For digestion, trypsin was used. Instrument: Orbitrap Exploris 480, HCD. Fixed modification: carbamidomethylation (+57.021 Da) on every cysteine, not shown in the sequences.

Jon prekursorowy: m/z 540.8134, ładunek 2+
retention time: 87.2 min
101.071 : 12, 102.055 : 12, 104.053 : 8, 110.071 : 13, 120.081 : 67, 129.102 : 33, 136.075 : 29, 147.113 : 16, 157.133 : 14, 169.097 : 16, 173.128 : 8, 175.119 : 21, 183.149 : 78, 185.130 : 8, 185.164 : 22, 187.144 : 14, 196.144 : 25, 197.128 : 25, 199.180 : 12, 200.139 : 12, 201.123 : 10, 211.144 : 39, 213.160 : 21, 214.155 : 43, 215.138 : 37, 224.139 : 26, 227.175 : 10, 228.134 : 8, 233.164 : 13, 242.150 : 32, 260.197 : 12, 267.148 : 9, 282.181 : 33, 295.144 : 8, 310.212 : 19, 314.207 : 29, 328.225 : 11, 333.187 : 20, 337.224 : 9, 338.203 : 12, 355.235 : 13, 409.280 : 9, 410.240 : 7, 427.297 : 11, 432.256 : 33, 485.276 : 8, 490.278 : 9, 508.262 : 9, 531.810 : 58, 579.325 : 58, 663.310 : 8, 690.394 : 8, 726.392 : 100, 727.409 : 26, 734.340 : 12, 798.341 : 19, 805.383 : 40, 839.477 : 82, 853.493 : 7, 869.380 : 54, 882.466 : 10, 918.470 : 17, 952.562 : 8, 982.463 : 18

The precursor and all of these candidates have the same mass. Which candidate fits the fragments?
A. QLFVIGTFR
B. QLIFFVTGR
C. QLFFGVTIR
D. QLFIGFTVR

Candidate B. How many b and y ions does each candidate match? 4 for A, 9 for B, 4 for C and 5 for D.

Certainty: firm, 99%
Peak identities:
y1 175.119
y3 333.187
y4 432.256
y5 579.325
y6 726.392
y7 839.477
y8 952.562
b2 242.150
b3 355.235
b2-H2O 224.139
b3-H2O 337.224
b3-NH3 338.203
b4-NH3 485.276
a1 101.071
a2 214.155
parent-H2O²⁺ 531.810
int VT-CO 173.128
int LI-CO 199.180
int VT 201.123
int LI 227.175
int FF-CO 267.148
int FF 295.144
imm. F 120.081